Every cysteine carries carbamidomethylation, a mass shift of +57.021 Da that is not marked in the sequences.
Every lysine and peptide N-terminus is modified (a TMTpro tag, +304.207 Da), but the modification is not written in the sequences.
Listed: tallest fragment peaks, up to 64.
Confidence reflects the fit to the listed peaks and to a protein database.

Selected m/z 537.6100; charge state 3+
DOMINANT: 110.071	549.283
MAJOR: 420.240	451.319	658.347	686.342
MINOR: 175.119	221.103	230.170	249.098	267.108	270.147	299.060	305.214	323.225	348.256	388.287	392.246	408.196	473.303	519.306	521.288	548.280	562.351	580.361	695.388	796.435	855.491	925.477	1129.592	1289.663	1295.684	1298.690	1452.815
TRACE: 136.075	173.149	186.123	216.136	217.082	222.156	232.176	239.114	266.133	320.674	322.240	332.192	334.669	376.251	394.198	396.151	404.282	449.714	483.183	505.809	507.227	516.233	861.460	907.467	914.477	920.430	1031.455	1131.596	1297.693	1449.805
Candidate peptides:
1. DEHETDEK: secure, 99%
Chemical formula: C55[13C]14H109N13[15N]4O26
Explained intensity: 70%
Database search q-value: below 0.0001
Taxon: Mus musculus
Observed mass: 1609.808 Da
Marked peaks: 110.071 -> immonium H | 217.082 -> internal-TD | 239.114 -> internal-EH-CO | 249.098 -> internal-EH-H2O | 267.108 -> internal-EH | 305.214 -> cleaved tag | 334.669 -> b3-H2O²⁺ | 392.246 -> a1 | 396.151 -> internal-EHE | 408.196 -> b4²⁺ | 420.240 -> b1 | 449.714 -> b5-H2O²⁺ | 451.319 -> y1 | 483.183 -> internal-HETD | 507.227 -> b6-H2O²⁺ | 516.233 -> b6²⁺ | 521.288 -> a2 | 549.283 -> b2 | 562.351 -> y2-H2O | 580.361 -> y2 | 658.347 -> a3 | 686.342 -> b3 | 695.388 -> y3 | 796.435 -> y4 | 907.467 -> y5-H2O | 925.477 -> y5 | 1031.455 -> b6

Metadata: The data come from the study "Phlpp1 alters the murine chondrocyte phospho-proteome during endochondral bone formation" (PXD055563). In terms of species, the sample is from Mus musculus. Sample conditions: material: chondrocytes; extract: total protein (unenriched); fraction: 05. The proteins had been digested by trypsin. These spectra were measured on Orbitrap Fusion Lumos.